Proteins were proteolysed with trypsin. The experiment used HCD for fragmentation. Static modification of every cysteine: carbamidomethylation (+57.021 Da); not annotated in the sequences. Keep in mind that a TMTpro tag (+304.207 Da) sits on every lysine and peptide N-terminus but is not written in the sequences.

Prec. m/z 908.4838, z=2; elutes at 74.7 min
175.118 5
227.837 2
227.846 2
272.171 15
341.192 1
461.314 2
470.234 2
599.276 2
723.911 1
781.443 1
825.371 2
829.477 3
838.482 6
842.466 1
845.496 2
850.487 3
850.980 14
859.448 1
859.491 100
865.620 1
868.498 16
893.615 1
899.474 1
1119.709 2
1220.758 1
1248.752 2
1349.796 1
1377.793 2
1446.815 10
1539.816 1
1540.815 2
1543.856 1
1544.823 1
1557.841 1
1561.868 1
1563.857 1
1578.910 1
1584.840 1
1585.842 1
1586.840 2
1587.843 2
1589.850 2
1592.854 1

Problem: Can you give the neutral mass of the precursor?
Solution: 1814.953 Da, found by subtracting 1.00728 from the m/z and multiplying the difference by 2.

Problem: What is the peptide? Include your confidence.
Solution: RKPEEES(ph)PR
Confidence in the match: confident

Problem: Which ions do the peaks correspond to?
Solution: y(1) at 175.118 | y(2) at 272.171 | b(1) at 461.314 | b(2) at 893.615 | b(4) at 1119.709 | b(5) at 1248.752 | b(6) at 1377.793 | y(3)-H3PO4 at 341.192 | y(4)-H3PO4 at 470.234 | y(5)-H3PO4 at 599.276 | y(7)-H3PO4 at 825.371 | b(7)-H3PO4 at 1446.815 | b(7)-H3PO4²⁺ at 723.911 | b(8)-H3PO4 at 1543.856 | a(2) at 865.620 | a(5) at 1220.758 | a(6) at 1349.796 | p-H3PO4²⁺ at 859.491 | p-H2O²⁺ at 899.474